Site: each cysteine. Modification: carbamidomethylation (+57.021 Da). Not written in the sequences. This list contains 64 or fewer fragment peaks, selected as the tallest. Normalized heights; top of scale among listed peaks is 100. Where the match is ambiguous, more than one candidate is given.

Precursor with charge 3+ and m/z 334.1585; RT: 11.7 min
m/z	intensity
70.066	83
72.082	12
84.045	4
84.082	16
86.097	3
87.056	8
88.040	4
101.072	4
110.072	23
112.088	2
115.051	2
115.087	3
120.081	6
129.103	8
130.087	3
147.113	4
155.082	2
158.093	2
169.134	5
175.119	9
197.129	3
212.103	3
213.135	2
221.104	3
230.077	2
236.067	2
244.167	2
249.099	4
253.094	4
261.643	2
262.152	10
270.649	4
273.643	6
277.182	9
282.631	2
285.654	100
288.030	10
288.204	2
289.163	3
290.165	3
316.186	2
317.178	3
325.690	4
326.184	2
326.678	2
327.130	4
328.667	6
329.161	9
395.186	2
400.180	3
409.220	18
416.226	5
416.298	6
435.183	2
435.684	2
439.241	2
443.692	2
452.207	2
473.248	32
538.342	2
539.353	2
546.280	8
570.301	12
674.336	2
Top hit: PNDQHFSR, probability 0.99
Modifications: none | Molecular formula: C42H61N15O14 | Matched intensity: 42% | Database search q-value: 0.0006 | From protein: Cation-independent mannose-6-phosphate receptor (IGF2R, P11717) | Location: 2198-2205 | Measured neutral mass: 999.454 Da
What each peak is: 70.066 (immonium P); 84.045 (immonium Q-NH3); 87.056 (immonium N); 88.040 (immonium D); 101.072 (immonium Q); 110.072 (immonium H); 112.088 (immonium R-NH3); 120.081 (immonium F); 158.093 (y1-NH3); 175.119 (y1); 212.103 (b2); 262.152 (y2); 273.643 (y4++); 327.130 (b3); 328.667 (y5-H2O++); 329.161 (y5-NH3++); 395.186 (y6++); 409.220 (y3); 443.692 (y7-NH3++); 452.207 (y7++); 546.280 (y4); 674.336 (y5)

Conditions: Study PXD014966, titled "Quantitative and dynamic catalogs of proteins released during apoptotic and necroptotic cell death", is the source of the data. Species of origin: Homo sapiens. The sample: time: 7 h; method: label-free. Proteins were subjected to digestion with trypsin. Fragmentation = HCD.